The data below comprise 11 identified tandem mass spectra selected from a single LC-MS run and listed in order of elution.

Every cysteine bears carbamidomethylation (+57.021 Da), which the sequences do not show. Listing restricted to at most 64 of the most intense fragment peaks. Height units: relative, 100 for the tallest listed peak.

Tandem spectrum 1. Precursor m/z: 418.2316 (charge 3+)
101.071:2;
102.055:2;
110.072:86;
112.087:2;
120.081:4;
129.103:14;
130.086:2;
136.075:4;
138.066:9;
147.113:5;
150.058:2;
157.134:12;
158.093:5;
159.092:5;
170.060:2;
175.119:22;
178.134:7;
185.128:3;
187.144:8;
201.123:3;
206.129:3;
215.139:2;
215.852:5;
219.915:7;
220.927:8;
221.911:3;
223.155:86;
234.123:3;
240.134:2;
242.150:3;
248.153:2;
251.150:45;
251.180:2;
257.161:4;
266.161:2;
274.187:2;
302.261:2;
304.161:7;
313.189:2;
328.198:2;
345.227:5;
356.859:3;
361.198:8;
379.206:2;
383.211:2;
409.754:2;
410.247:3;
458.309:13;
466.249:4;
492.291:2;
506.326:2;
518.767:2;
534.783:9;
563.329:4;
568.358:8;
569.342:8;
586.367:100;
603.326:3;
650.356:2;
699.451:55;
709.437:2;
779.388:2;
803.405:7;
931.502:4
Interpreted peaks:
mz,ion
175.119,y1 +R
304.161,y2 +E
603.326,y4 +WL
803.405,y6 +AE
931.502,y7 +K
466.249,y7(2+)
534.783,y8(2+) +H
356.859,y8(3+)
185.128,b2 +AL
650.356,b6
158.093,y1-NH3
157.134,a2
102.055,imm E
110.072,imm H
112.087,imm R-NH3
159.092,imm W
Peptide: ALHKAEWLER
Estimated probability: 99%
Apparently also in the isolation window: HIQLAVR, 2+, precursor 418.76. Ions: b2 251.150, y2 274.187, y3 345.227, b3 379.206, y4 458.309, b4 492.291, b5 563.329, y5 586.367, y6 699.451

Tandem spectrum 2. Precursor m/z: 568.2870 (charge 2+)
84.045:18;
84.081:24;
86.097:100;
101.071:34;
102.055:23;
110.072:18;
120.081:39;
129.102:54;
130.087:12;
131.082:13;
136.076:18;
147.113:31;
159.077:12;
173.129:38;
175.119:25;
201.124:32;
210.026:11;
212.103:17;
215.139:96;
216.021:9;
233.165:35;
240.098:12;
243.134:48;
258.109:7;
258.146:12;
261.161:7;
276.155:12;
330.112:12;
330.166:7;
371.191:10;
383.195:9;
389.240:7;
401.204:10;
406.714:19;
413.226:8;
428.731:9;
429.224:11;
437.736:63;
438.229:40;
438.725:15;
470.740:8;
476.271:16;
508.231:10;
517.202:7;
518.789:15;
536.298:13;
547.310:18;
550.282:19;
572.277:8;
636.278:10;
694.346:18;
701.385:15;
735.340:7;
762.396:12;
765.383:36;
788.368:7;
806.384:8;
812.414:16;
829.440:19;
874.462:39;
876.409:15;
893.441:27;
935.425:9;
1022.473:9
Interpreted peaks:
mz,ion
147.113,y1 +K
276.155,y2 +E
389.240,y3 +L
476.271,y4 +S
547.310,y5 +A
694.346,y6 +M[+15.9949]
765.383,y7 +A
383.195,y7(2+)
893.441,y8 +Q
243.134,b2 +LE
371.191,b3 +Q
129.102,y1-H2O
130.087,y1-NH3
258.146,y2-H2O
701.385,y7-CH4SO
829.440,y8-CH4SO
876.409,y8-NH3
215.139,a2
330.166,internal SLE
401.204,internal ASLE
84.045,imm E-H2O
84.081,imm K-NH3
86.097,imm L/I
101.071,imm Q
102.055,imm E
Peptide: LEQAM[+15.9949]ASLEK
Estimated probability: 99%

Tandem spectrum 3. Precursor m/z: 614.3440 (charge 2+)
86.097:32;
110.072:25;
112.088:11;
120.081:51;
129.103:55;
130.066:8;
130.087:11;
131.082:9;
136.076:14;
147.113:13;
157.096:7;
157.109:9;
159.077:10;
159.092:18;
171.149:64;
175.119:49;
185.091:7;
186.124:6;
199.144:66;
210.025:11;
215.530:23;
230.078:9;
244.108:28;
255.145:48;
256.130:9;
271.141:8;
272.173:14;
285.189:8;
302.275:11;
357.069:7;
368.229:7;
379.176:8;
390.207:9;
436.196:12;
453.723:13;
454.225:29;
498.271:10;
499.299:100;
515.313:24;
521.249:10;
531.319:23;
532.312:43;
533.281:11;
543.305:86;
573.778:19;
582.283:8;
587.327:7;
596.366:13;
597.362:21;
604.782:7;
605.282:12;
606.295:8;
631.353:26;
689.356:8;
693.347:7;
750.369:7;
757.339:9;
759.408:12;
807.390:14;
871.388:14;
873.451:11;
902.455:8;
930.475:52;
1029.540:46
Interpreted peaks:
mz,ion
175.119,y1 +R
631.353,y6
759.408,y7 +Q
873.451,y8 +N
930.475,y9 +G
1029.540,y10 +V
199.144,b2 +VV
157.109,y1-H2O
171.149,a2
271.141,internal VGN
112.088,imm R-NH3
Peptide: VVVGNQVGTAQR
Estimated probability: 99%

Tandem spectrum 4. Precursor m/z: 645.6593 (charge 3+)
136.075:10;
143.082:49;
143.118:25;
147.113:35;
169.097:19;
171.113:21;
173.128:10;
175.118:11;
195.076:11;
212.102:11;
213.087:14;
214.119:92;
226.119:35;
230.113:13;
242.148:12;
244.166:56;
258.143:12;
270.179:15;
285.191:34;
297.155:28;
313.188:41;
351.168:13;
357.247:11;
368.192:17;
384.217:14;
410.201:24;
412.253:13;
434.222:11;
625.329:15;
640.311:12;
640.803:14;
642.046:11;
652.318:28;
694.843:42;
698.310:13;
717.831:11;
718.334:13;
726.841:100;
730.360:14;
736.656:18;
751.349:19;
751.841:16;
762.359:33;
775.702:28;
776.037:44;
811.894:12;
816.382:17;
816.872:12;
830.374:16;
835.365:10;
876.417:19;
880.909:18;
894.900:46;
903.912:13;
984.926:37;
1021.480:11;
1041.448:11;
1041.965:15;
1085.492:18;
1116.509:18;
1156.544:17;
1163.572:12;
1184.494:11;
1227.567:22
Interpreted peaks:
mz,ion
147.113,y1 +K
351.168,y3 +GM[+15.9949]
1085.492,y9
1156.544,y10 +A
1227.567,y11 +A
726.841,y13(2+) +PQ
762.359,y14(2+) +A
811.894,y15(2+) +V
143.082,b2 +AA
214.119,b3 +A
313.188,b4 +V
412.253,b5 +V
694.843,y13-CH4SO(2+)
717.831,y13-H2O(2+)
718.334,y13-NH3(2+)
730.360,y14-CH4SO(2+)
1163.572,b13-NH3
285.191,a4
242.148,internal AAV
270.179,internal AVV
297.155,internal APQ
368.192,internal APQA
Peptide: AAAVVAPQAATNDEFKGM[+15.9949]K
Estimated probability: 99%

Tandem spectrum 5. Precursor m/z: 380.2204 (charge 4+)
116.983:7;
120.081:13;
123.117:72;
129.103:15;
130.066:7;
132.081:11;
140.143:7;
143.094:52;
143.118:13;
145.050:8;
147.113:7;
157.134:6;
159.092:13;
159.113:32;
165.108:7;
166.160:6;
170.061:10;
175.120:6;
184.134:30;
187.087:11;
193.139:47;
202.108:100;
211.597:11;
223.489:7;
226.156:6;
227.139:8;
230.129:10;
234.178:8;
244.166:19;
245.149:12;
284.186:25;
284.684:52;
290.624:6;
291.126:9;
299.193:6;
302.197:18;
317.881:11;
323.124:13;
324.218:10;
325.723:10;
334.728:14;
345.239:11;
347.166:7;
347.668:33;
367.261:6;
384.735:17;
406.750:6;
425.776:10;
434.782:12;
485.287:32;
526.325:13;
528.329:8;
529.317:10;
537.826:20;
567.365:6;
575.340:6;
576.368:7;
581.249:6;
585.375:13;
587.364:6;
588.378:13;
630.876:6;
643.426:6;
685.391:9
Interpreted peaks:
mz,ion
147.113,y1 +K
244.166,y2 +P
537.826,y9(2+)
587.364,y10(2+) +V
630.876,y11(2+) +S
129.103,y1-H2O
226.156,y2-H2O
227.139,y2-NH3
529.317,y9-NH3(2+)
230.129,a2
120.081,imm F
159.092,imm W
Peptide: AWSVARLSQKFPK
Estimated probability: 90%

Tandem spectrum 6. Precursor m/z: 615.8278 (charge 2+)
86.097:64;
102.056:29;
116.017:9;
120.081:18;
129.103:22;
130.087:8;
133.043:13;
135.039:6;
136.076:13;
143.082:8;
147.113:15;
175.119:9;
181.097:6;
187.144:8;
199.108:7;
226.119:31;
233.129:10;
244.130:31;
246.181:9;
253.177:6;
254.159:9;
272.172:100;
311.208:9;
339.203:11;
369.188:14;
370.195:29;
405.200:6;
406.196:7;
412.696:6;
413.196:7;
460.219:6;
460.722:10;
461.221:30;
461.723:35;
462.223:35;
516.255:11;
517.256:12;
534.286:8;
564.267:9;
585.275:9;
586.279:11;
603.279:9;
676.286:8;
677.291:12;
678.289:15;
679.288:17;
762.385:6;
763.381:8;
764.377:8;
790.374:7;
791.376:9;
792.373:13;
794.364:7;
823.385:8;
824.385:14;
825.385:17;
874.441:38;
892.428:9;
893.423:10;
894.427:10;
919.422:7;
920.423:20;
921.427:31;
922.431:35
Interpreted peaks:
mz,ion
175.119,y1 +R
272.172,y2 +P
874.441,y8
143.082,b2 +AA
244.130,b3 +T
369.188,y3-H2O
516.255,y4-H2O
226.119,b3-H2O
339.203,b4-H2O
603.279,internal PATAFD
86.097,imm L/I
120.081,imm F
Peptide: AATLPATAFDPR
Estimated probability: 90%

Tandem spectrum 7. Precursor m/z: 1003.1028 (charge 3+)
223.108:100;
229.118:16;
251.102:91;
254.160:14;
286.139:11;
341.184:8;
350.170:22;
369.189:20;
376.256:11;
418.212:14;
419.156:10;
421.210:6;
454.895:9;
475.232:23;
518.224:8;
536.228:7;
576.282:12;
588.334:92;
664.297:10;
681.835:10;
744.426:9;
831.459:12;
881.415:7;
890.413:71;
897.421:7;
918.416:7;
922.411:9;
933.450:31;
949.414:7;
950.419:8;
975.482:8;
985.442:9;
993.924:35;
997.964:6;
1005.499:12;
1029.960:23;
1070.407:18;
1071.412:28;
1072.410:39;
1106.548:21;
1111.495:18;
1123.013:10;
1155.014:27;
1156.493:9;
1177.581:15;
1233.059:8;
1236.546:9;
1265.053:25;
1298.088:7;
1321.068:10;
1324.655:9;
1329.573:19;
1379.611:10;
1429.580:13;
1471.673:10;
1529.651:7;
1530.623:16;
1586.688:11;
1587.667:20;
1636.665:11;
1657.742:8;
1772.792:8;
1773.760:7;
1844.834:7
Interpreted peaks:
mz,ion
1005.499,y9
1106.548,y10 +T
1177.581,y11 +A
1324.655,y12 +F
1471.673,y13 +M[+15.9949]
1586.688,y14 +D
1657.742,y15 +A
1772.792,y16 +D
922.411,y17(2+) +A
1029.960,y19(2+) +SQ
1111.495,y20(2+) +Y
1155.014,y21(2+) +S
1236.546,y22(2+) +Y
1265.053,y23(2+) +G
1329.573,y24(2+) +E
251.102,b2 +SY
350.170,b3 +V
536.228,b5 +EG
890.413,y17-CH4SO(2+)
997.964,y19-CH4SO(2+)
1123.013,y21-CH4SO(2+)
1321.068,y24-NH3(2+)
518.224,b5-H2O
223.108,a2
229.118,internal VE
286.139,internal VEG
Peptide: SYVEGYSYSQADADM[+15.9949]FATCSGVPDK[+14.0157]TK
Estimated probability: 85%
Other possibilities: SYVEGYSYSQADADM[+15.9949]FATCSGVPDKTK[+14.0157] (prob. 10%)

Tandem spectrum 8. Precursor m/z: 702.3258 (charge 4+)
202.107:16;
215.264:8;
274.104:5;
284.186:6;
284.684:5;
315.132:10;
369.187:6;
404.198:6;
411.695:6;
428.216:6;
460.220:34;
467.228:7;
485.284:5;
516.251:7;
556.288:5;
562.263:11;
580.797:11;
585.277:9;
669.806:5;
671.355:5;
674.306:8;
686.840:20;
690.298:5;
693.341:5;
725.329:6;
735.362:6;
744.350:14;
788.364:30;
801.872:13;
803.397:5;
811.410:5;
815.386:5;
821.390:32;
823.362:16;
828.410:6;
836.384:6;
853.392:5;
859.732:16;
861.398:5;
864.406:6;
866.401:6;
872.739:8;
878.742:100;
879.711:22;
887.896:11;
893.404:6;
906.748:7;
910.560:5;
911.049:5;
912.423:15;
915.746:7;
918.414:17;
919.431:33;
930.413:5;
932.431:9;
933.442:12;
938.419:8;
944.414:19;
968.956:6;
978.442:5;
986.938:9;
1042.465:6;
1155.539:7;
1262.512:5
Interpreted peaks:
mz,ion
556.288,y9(2+)
686.840,y11(2+) +NF
744.350,y12(2+) +D
801.872,y13(2+) +D
887.896,y15(2+) +GD
938.419,y16(2+) +T
986.938,y17(2+) +P
788.364,y20(3+) +ARY
821.390,y21(3+) +V
859.732,y22(3+) +D
878.742,y23(3+) +G
912.423,y24(3+) +T
671.355,b7
369.187,y5-NH3(2+)
978.442,y17-NH3(2+)
274.104,internal TGD
Peptide: ATGDVARYPTGDDDNFTQAGEFFRR
Estimated probability: 99%

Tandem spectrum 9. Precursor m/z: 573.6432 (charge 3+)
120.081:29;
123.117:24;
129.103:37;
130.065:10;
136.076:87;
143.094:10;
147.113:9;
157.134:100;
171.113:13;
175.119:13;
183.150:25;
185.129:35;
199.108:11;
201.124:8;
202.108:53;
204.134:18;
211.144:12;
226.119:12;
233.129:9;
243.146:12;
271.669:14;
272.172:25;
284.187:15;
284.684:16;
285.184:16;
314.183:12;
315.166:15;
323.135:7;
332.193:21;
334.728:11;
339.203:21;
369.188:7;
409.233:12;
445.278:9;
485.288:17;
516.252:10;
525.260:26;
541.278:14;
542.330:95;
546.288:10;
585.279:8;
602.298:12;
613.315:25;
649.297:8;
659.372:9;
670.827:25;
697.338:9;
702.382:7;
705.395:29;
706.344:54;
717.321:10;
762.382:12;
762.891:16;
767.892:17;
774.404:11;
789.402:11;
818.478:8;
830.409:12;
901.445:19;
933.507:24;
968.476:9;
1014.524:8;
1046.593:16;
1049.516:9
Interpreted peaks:
mz,ion
147.113,y1 +K
204.134,y2 +G
332.193,y3 +Q
445.278,y4 +L
542.330,y5 +P
271.669,y5(2+)
705.395,y6 +Y
818.478,y7 +I
933.507,y8 +D
1046.593,y9 +I
702.382,y12(2+) +DNK
185.129,b2 +AL
901.445,b8
1014.524,b9 +I
129.103,y1-H2O
314.183,y3-H2O
315.166,y3-NH3
157.134,a2
183.150,internal PL-CO
211.144,internal PL
243.146,internal NK
339.203,internal PLQ
136.076,imm Y
Peptide: ALMDNKIDIYPLQGK
Estimated probability: 99%

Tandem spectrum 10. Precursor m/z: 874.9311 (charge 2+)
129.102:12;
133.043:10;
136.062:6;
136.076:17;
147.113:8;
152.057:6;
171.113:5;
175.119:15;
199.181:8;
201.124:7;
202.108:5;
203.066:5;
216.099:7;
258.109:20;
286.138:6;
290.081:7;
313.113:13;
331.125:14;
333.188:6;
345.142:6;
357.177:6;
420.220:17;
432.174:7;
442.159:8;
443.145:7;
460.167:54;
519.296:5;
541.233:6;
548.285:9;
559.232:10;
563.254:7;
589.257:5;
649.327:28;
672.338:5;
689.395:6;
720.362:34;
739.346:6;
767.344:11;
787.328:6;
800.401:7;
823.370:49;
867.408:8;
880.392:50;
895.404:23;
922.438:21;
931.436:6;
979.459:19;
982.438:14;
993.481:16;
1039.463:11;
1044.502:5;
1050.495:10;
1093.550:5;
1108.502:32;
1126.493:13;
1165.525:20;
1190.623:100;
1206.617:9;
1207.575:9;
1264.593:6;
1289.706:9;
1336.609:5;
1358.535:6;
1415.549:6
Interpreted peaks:
mz,ion
147.113,y1 +K
519.296,y4 +QML
689.395,y6 +GL
1190.623,y10
203.066,b2 +DS
331.125,b3 +Q
460.167,b4 +E
559.232,b5 +V
129.102,y1-H2O
313.113,b3-H2O
442.159,b4-H2O
443.145,b4-NH3
432.174,a4
345.142,internal SQE
357.177,internal QEV
672.338,internal PFEQGL
Peptide: DSQEVPFEQGLQMLK
Estimated probability: 99%

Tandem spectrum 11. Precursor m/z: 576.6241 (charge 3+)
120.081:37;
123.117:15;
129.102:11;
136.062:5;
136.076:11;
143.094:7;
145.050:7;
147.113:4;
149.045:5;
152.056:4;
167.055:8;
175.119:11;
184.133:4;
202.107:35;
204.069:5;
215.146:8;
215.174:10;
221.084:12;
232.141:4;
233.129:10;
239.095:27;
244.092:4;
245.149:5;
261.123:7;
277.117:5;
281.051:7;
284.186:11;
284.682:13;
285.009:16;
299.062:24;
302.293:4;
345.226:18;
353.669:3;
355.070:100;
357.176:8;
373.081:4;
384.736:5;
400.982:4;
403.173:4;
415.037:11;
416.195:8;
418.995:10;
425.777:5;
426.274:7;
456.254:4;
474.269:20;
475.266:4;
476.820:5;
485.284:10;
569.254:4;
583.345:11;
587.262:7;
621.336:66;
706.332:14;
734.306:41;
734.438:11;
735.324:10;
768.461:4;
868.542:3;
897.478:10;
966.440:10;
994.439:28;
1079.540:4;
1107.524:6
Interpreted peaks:
mz,ion
175.119,y1 +R
232.141,y2 +G
345.226,y3 +L
474.269,y4 +E
621.336,y5 +F
897.478,y7 +YI
403.173,b3 +DMR
587.262,b5 +PS
416.195,b7(2+) +FP
994.439,b8 +Y
1107.524,b9 +I
456.254,y4-H2O
569.254,b5-H2O
1079.540,a9
120.081,imm F
136.076,imm Y
Peptide: DMRPSFPYIFELGR
Estimated probability: 99%

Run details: Species sampled: Ectocarpus siliculosus. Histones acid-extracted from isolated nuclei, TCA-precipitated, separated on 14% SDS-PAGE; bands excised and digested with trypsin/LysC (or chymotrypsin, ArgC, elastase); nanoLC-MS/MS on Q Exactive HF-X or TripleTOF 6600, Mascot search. Conditions of this sample: strain: Ec32; material: histones from isolated nuclei; extract: acid-extracted histones, SDS-PAGE gel band, protease digest. Digestion of the proteins employed trypsin. Tandem mass spectra were obtained on Q Exactive HF-X by means of HCD fragmentation.